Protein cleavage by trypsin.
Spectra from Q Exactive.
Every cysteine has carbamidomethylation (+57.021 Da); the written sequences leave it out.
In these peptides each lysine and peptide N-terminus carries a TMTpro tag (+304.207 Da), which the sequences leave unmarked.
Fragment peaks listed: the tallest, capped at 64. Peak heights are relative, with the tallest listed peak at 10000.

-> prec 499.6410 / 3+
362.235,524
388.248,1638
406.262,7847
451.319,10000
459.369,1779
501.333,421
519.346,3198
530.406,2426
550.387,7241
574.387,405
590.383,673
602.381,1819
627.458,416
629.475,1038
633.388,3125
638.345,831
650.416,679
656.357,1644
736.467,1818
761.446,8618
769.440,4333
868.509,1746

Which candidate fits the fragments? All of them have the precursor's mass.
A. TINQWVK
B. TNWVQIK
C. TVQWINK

(A)

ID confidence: 0.99
Peaks accounted for: 451.319 y1 | 761.446 b4 | 406.262 b1 | 550.387 y2 | 519.346 b2 | 633.388 b3 | 736.467 y3 | 501.333 b2-18